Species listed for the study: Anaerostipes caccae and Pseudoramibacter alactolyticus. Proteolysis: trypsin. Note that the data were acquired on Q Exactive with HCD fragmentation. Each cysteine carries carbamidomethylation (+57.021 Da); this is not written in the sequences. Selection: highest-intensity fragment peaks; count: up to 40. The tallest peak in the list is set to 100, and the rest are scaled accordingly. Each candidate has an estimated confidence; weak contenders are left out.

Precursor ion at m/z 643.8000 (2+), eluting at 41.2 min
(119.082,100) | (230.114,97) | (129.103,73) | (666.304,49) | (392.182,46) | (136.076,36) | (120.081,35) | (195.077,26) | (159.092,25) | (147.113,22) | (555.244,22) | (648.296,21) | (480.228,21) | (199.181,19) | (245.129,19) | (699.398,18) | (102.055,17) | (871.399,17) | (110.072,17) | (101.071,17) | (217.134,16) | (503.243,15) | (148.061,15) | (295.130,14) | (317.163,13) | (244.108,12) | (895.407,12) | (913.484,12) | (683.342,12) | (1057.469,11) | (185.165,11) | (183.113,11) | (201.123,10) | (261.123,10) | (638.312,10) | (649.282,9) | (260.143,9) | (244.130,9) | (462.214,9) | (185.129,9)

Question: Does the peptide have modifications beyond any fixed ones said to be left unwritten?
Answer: No, there is none to report.

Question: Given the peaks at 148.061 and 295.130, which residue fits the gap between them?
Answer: Observed 147.069, residue mass 147.068, matched to phenylalanine (F).

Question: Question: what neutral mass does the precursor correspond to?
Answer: Applying (m/z − 1.00728) × 2 yields 1285.585 Da.

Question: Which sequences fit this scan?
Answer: TQWGMKYPFE
Confidence: secure

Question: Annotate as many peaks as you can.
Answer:
- b2, 230.114
- y5-NH3, 666.304
- y3, 392.182
- immonium Y, 136.076
- immonium F, 120.081
- immonium W, 159.092
- y4, 555.244
- internal GMKY, 480.228
- internal PF, 245.129
- immonium E, 102.055
- y7, 871.399
- immonium Q, 101.071
- internal PF-CO, 217.134
- internal WGMK, 503.243
- y1, 148.061
- y2, 295.130
- internal GMK, 317.163
- internal WG, 244.108
- b7, 895.407
- y5, 683.342
- y8, 1057.469
- internal YP, 261.123
- internal MK, 260.143